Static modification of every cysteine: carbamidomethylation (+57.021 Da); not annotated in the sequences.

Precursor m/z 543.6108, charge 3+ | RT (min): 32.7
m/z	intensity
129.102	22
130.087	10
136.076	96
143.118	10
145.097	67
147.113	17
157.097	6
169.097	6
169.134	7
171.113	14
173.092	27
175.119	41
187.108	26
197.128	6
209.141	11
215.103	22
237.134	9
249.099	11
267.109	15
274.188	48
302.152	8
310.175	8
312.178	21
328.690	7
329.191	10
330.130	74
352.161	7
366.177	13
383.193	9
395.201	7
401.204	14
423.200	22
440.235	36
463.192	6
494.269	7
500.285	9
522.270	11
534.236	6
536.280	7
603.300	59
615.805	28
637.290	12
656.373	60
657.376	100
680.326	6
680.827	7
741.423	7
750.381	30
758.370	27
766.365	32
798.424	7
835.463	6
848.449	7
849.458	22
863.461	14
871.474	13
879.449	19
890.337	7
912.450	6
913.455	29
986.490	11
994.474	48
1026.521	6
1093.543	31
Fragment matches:
y1 175.119
y2 312.178
y3 440.235
y4 603.300
y4(2+) 302.152
y5 766.365
y6 879.449
y7 994.474
y8 1093.543
y9(2+) 615.805
y10(2+) 680.326
y12(2+) 758.370
b2 171.113
b5 536.280
b7 750.381
b8 863.461
b9 1026.521
a2 143.118
a8 835.463
internal HVD 352.161
internal VEH 366.177
internal GVEH 423.200
Imm-Y 136.076
y10(2+) M+1 680.827
Sequence: LGVEHVDLYYQHR (confidence 0.99)
Molecular formula: C74H109N21O21; Error: -0.1 ppm; Share of listed intensity explained: 44%; Cleavages seen: 12 of 12; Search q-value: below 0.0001; Observed mass: 1627.811 Da; Order not shown by the fragments: none

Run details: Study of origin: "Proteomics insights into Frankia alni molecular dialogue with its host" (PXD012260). Biological source: Frankia alni ACN14a. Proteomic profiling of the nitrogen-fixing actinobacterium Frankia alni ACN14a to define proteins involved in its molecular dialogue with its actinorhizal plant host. Sample details: strain: ACN14a. The protease used was trypsin. Instrument used: Q Exactive.